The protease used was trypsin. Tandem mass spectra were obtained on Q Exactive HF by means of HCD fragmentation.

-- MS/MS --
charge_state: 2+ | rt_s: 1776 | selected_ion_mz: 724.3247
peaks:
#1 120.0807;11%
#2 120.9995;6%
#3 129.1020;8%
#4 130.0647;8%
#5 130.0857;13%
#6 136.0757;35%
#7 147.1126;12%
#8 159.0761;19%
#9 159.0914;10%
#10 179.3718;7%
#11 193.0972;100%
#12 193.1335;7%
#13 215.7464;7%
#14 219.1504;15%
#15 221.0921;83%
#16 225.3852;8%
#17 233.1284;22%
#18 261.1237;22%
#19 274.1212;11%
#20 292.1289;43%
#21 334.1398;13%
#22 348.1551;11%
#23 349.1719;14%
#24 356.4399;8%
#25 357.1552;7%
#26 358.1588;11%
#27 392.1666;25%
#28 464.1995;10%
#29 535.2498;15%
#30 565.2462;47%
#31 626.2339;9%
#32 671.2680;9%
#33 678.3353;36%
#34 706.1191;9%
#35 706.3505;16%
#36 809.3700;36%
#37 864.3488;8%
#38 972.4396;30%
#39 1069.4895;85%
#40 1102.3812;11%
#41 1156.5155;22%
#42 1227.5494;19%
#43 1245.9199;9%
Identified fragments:
147.1126 y1
349.1719 y3
464.1995 y4
565.2462 y5
678.3353 y6
809.3700 y7
972.4396 y8
1069.4895 y9
535.2498 y9^2+
1156.5155 y10
1227.5494 y11
221.0921 b2
292.1289 b3
129.1020 y1-H2O
130.0857 y1-NH3
274.1212 b3-H2O
193.0972 a2
159.0761 int(AS)
233.1284 int(PY-CO)
261.1237 int(PY)
348.1551 int(SPY)
392.1666 int(PYM)
136.0757 Imm-Y
Peptide: GYASPYMITDSDK
Confidence: 99%
Mods: none
Molecular formula: C63H94N14O23S
Precursor mass error: +0.8 ppm
Intensity explained: 79%
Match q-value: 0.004
Stretches of unproven order: G1-Y2, S11-D12